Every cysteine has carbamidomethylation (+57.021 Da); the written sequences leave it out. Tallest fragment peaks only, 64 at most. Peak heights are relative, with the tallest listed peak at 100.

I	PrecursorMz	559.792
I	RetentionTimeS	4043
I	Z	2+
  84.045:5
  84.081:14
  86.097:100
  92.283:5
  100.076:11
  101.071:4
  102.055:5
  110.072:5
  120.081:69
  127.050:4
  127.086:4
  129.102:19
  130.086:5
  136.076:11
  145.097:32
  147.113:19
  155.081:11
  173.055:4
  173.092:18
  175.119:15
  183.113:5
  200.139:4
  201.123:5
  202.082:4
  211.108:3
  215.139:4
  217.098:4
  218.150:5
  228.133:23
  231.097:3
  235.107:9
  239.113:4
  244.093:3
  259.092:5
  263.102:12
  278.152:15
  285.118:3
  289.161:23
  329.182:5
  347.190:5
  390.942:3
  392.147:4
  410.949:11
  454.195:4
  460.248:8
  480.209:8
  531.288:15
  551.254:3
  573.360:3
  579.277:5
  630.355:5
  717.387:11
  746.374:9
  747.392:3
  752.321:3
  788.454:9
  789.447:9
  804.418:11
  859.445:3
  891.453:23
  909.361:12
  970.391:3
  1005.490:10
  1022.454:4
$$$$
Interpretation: INSSSVAGLDR 0.99
PTMs: none | Chemical formula: C45H79N15O18 | Calculated monoisotopic mass: 1117.5728 Da | Intensity explained: 33% | Protein: PDZ domain-containing protein (THAPSDRAFT_21595, B8BWS4)
Explained peaks: {"imm(L/I)": 86.10, "y1": 175.12, "a2": 200.14, "b2-NH3": 211.11, "b2": 228.13, "y4": 460.25, "y5": 531.29, "y6": 630.36, "y7": 717.39, "y8": 804.42, "y9": 891.45, "y10": 1005.49}

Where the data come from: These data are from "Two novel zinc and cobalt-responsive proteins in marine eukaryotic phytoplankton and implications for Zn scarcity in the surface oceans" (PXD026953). Proteins were subjected to digestion with trypsin. Data acquired on Q Exactive.